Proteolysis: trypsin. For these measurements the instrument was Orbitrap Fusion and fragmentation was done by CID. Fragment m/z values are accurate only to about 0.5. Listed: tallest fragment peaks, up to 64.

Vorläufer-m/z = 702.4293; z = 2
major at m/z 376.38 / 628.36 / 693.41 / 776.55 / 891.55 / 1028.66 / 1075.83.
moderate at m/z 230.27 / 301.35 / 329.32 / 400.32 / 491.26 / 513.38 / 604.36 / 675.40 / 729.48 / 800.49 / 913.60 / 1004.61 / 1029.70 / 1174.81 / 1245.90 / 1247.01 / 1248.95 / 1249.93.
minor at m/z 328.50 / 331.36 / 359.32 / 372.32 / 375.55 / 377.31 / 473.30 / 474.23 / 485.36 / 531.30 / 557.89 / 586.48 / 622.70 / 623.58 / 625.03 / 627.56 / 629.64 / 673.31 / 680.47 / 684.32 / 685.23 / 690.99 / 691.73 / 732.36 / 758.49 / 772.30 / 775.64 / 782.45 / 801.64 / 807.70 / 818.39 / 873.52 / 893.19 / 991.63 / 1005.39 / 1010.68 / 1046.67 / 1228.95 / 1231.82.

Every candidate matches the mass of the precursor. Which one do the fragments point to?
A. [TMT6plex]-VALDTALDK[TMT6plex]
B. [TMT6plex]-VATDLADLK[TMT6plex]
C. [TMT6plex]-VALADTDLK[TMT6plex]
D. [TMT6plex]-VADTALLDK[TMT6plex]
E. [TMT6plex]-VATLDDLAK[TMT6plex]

The answer is A. Matches among the b and y ions: 16 for A, 10 for B, 10 for C, 11 for D and 8 for E.

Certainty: confident, 99%
Labelled peaks: b4 (628.36); y1 (376.38); y5 (776.55); b8 (1028.66); y8 (1075.83); precursor-H2O^2 (693.41); y6 (891.55); b2 (400.32); b1 (329.32); b3 (513.38); y7 (1004.61); b6 (800.49); y3 (604.36); y2 (491.26); b7 (913.60); b8 M+1 (1029.70); y4 (675.40); a1 (301.35); b5 (729.48); y1 M+1 (377.31); a3 (485.36); y1-NH3 (359.32); b6-H2O (782.45); a2 (372.32); y6-H2O (873.52); y2-H2O (473.30); y3-H2O (586.48); b8-H2O (1010.68); y5-H2O (758.49); b6 M+1 (801.64)